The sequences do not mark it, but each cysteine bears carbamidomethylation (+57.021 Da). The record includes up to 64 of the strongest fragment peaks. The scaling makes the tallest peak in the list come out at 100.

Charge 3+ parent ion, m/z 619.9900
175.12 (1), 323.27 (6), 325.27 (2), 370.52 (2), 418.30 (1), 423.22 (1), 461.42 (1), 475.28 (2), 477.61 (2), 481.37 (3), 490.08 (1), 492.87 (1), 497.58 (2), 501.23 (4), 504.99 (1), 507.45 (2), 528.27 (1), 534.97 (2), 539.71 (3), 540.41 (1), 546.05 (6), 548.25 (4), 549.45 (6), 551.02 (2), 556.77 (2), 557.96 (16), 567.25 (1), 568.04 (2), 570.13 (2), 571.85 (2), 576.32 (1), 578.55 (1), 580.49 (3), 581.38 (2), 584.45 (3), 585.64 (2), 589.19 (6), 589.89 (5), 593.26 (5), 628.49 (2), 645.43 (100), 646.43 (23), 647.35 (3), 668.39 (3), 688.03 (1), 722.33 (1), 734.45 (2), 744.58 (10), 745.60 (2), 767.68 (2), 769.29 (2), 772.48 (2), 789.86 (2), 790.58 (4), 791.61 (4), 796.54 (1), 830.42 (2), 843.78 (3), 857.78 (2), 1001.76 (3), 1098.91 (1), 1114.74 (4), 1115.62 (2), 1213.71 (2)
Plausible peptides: {"ATSGTKEDPNLVPSISNK": "99%"}
PTMs: none
Formula: C78H132N22O30
Mass error: +0.1 ppm
Share of listed intensity explained: 59%
Observed mass: 1856.948 Da
Peak annotations:
* 534.97 = y10++
* 557.96 = b11++
* 645.43 = y6
* 646.43 = y6 iso1
* 744.58 = y7
* 745.60 = y7 iso1
* 772.48 = b8-H2O
* 790.58 = b8
* 843.78 = y16++
* 857.78 = y8
* 1001.76 = b10
* 1114.74 = b11
* 1115.62 = b11 iso1
* 1213.71 = b12

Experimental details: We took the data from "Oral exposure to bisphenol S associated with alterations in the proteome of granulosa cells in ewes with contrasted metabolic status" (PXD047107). The sample derives from Ovis aries. Conditions of this sample: strain: Ile-de-France; material: granulosa cells from preovulatory follicles; fraction: gel band 4. Enzymatic digestion was performed using trypsin. The instrument was LTQ Orbitrap Velos. Fragment tolerance: 0.5 m/z.